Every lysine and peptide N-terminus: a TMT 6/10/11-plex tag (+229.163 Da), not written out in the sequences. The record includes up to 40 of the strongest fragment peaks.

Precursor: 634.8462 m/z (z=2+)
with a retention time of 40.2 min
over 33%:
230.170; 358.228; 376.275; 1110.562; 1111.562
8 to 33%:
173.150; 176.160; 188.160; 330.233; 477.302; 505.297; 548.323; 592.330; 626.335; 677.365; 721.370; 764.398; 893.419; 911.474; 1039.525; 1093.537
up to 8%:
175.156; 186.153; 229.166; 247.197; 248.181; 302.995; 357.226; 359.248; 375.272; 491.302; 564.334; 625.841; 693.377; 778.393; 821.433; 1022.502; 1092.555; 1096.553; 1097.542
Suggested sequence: QFSEGDK
Posterior probability: 0.99
Alternatives: none in contention
Elemental formula: C50[13C]8H91N11[15N]2O18 | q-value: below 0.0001 | Protein match: Phosphoglucomutase-1 (PGM1, F6X8Q2) | Protein positions: 458-464 | Observed mass: 1267.678 Da
Peak labels: {"230.170": "cleaved tag", "376.275": "y1", "358.228": "b1", "893.419": "b6", "911.474": "y6", "764.398": "y5", "548.323": "y3", "330.233": "a1", "505.297": "b2", "721.370": "b4", "677.365": "y4", "626.335": "parent-NH3²⁺", "592.330": "b3", "477.302": "a2", "625.841": "parent-H2O²⁺", "564.334": "a3", "778.393": "b5", "693.377": "a4", "491.302": "y2", "359.248": "y1-NH3"}

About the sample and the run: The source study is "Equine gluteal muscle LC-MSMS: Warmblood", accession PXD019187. The sample was obtained from Equus caballus. Digestion of the proteins employed trypsin. Spectra from Q Exactive HF.